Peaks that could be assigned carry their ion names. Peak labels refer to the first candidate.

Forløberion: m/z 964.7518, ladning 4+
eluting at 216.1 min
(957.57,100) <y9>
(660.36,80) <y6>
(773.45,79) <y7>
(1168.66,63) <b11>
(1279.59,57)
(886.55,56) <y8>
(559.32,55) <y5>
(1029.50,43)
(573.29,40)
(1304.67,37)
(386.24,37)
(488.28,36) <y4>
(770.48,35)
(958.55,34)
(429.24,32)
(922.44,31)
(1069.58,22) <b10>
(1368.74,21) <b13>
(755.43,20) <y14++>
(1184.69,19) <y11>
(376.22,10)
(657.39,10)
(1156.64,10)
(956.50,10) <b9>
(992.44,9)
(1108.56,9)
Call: ALSVEEKAQIVAEYQQAAGDTGSPEVQVALLTANINK, probability 0.80; else ALSVEEKAQIVTDFQQAAGDTGSPEVQVALLTANINK, probability 0.05
More than one sequence is compatible with the scan.
Measured neutral mass: 3854.978 Da

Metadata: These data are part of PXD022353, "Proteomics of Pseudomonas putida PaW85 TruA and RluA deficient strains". The specimen is from Pseudomonas putida KT2440. Recorded for this sample: strain: PaW85 (KT2440 isogenic); material: whole cells; genotype: truA deletion; medium: M9 glucose + casamino acids; time: mid-log phase. Enzyme used for proteolysis: trypsin. The spectra were recorded on LTQ Orbitrap XL.